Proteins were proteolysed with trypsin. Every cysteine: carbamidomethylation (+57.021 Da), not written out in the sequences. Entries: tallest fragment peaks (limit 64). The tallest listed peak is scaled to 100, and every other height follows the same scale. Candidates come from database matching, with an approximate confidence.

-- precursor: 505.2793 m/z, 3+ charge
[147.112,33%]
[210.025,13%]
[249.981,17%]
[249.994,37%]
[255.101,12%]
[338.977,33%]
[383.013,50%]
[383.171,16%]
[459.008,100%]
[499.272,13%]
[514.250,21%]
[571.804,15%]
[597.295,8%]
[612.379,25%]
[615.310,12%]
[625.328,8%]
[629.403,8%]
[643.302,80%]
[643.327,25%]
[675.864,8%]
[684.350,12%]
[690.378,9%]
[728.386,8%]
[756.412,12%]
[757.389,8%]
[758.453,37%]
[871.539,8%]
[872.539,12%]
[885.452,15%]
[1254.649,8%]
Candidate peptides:
1. ERDLEIEQQLLK (prob. 90%)
Elemental formula: C65H112N18O23
Calculated mass: 1512.8148 Da
Error: +0.9 ppm
Explained intensity: 42%
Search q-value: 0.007
Measured neutral mass: 1512.816 Da
Order taken from the database: E1-E5, Q8-L10
Fragment ions:
* 147.112 = y(1)
* 629.403 = y(5)
* 758.453 = y(6)
* 871.539 = y(7)
* 643.302 = b(5)
* 885.452 = b(7)
* 1254.649 = b(10)
* 684.350 = b(11)++
* 612.379 = y(5)-NH3
* 383.171 = b(3)-H2O
* 675.864 = b(11)-NH3++
* 615.310 = a(5)
* 499.272 = precursor-H2O+++